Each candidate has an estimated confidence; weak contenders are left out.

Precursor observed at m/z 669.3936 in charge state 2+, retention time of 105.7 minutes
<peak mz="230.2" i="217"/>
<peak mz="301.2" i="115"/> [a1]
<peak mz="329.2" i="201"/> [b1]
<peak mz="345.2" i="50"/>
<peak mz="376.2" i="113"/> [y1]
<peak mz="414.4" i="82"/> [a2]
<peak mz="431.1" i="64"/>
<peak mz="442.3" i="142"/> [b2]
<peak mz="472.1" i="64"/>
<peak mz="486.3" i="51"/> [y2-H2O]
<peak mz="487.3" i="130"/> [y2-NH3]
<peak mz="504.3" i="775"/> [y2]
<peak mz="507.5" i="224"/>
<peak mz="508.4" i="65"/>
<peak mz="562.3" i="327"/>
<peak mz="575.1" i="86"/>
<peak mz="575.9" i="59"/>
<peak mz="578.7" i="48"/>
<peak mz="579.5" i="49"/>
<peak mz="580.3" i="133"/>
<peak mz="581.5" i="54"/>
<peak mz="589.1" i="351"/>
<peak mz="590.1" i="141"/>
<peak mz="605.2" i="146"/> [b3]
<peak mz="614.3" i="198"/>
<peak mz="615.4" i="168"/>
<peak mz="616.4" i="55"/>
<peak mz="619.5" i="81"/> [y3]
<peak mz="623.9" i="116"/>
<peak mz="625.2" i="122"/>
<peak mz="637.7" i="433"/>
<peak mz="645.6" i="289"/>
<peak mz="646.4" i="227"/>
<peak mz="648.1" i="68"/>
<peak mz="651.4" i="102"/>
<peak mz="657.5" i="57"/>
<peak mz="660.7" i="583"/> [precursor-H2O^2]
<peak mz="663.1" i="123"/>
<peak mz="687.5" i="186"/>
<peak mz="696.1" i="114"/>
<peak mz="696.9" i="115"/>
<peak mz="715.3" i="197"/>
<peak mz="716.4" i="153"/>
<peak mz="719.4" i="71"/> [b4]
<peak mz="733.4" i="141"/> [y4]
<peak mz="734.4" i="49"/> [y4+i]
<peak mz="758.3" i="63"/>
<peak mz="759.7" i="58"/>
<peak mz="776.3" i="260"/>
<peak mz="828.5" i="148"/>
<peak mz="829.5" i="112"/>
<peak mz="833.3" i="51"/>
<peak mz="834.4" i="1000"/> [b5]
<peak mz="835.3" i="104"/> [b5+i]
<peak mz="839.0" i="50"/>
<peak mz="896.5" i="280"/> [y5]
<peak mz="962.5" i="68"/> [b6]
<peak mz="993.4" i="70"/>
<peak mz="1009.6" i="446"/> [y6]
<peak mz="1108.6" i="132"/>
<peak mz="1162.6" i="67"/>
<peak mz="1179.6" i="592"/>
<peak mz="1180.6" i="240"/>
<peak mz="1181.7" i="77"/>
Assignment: (tmt)-VIYNDQK(tmt) 99%
Mods: a TMT 6/10/11-plex tag on the N-terminus and a TMT 6/10/11-plex tag on K7
Error: -2.2 ppm
Explained intensity: 41%
Backbone bonds with an ion: 6 of 6
Protein match: Ubiquitin carboxyl-terminal hydrolase (Usp5, A6ILL7)
Protein's organism: Rattus norvegicus
Precursor neutral mass: 1336.773 Da
Peptide ends: one end was not made by the enzyme
Stretches of unproven order: none

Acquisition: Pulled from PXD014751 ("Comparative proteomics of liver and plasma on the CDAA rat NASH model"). Sample organism: Rattus norvegicus. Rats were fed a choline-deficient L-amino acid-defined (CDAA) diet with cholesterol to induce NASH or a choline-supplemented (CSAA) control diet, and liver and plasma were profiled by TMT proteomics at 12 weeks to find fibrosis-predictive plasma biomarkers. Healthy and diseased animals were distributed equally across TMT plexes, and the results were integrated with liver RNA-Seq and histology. Sample details: strain: Han Wistar (RjHan:WI); time: 12 weeks on diet; diet: CDAA and CSAA animals mixed in one TMT plex. enzyme=trypsin. Recorded with CID fragmentation (instrument: Orbitrap Fusion Lumos). MS2 resolution: low (0.5 m/z tolerance).